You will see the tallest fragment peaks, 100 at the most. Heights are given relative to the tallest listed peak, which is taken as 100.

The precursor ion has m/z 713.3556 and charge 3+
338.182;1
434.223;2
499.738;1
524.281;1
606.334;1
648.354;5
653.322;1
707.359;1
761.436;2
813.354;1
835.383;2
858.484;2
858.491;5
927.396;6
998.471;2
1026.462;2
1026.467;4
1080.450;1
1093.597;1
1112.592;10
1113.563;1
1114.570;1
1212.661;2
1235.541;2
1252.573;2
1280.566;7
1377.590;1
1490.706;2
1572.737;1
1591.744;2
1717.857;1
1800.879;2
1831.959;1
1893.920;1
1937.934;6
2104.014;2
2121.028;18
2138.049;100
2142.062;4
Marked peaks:
- 338.182: b3
- 434.223: y4
- 524.281: b5
- 606.334: y12++
- 648.354: y6
- 653.322: b6
- 761.436: y7
- 813.354: b7
- 858.491: y8
- 927.396: b8
- 998.471: a9
- 1026.467: b9
- 1112.592: y11
- 1252.573: a12
- 1280.566: b12
- 1490.706: b14
- 1591.744: b15
- 1800.879: y17
- 1937.934: y18
- 2138.049: parent
Peptide call: SIHSVEC(cam)NVGT(-h2o)NPITIETGK
Certainty: 85%
Monoisotopic mass: 2137.0474 Da | Precursor error: -1.1 ppm | Intensity explained: 78% | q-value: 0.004 | Protein: Polyribonucleotide nucleotidyltransferase (pnp, B2UNA9) | Taxon: Akkermansia muciniphila | Measured neutral mass: 2137.045 Da

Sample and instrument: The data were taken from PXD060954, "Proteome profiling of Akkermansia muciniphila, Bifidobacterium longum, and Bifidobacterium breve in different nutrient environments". The sample comes from Akkermansia muciniphila ATCC BAA-835. Peptides were generated by digestion with trypsin. Measurements were performed with timsTOF Pro as the instrument.